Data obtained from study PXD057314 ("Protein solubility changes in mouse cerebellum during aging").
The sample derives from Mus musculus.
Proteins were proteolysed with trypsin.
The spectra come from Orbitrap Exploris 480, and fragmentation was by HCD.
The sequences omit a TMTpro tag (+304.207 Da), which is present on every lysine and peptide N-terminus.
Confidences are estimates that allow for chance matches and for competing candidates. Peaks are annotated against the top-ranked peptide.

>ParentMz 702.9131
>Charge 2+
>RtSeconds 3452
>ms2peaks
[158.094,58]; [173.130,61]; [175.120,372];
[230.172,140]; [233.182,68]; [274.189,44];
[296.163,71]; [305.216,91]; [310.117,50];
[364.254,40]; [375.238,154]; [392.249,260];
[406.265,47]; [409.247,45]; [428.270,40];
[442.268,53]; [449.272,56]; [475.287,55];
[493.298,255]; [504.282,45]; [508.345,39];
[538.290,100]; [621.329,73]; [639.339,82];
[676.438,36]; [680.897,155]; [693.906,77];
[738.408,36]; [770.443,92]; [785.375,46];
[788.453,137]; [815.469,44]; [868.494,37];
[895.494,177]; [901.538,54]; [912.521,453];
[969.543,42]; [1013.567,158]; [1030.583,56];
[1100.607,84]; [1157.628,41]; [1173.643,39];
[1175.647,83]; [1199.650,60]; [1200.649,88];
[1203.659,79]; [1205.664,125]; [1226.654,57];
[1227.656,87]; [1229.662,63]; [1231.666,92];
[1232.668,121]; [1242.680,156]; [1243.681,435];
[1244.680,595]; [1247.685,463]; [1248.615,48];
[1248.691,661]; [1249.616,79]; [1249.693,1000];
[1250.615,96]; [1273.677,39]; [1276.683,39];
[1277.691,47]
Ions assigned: {"y1 +R": 175.12, "y2 +V": 274.19, "y3 +T": 375.24, "y4 +E": 504.28, "y7 +PTL": 815.47, "y8 +P": 912.52, "y9 +T": 1013.57, "b1 +S": 392.25, "b2 +T": 493.30, "b5 +PPT": 788.45, "b6 +L": 901.54, "b7 +E": 1030.58, "y1-NH3": 158.09, "y8-NH3": 895.49, "b2-H2O": 475.29, "b5-H2O": 770.44, "a1": 364.25, "precursor-H2O^2": 693.91, "int(TPP)": 296.16, "int(PPTL)": 409.25, "int(PPTLE)": 538.29, "int(PPTLET)": 639.34, "tag ion": 305.22}
Best hit: STPPTLETVR
Reliability: near certain
Mods: only the fixed ones; Formula: C55[13C]7H106N14[15N]2O20; Calculated monoisotopic mass: 1403.7945 Da; Error: +12.2 ppm; Intensity explained: 34%; Cleavages seen: 8 of 9; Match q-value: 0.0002; Neutral mass: 1403.812 Da